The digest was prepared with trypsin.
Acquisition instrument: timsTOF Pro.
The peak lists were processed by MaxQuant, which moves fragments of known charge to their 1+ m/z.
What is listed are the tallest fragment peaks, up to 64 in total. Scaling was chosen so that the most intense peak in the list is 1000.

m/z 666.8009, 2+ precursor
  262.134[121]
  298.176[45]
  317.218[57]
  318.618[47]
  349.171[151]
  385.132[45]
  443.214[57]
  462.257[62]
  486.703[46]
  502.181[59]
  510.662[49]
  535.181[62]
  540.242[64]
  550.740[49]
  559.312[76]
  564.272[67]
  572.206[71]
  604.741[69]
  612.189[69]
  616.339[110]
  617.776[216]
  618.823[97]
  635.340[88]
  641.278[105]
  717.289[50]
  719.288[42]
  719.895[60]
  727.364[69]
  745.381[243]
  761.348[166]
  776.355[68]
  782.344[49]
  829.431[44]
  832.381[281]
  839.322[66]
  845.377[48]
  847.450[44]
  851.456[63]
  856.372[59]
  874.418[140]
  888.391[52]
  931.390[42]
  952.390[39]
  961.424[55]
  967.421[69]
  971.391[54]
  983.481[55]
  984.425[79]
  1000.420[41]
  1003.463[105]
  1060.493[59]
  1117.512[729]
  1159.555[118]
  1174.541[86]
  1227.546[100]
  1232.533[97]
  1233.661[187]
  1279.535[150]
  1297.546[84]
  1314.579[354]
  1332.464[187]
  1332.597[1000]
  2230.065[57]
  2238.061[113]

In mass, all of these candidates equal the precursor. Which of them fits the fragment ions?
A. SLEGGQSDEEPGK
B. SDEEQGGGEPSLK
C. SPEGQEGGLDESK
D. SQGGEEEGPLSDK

D
Count the b and y ions that match: 0 for A, 0 for B, 0 for C and 10 for D.

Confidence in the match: 99%
Marked peaks: {"298.176": "int(PLS)", "349.171": "y3", "462.257": "y4", "550.740": "y11-NH3^2", "559.312": "y5", "616.339": "y6", "727.364": "y7-H2O", "745.381": "y7", "874.418": "y8", "967.421": "b10-NH3", "984.425": "b10", "1003.463": "y9", "1060.493": "y10", "1117.512": "y11", "1227.546": "y12-H2O", "1332.597": "precursor"}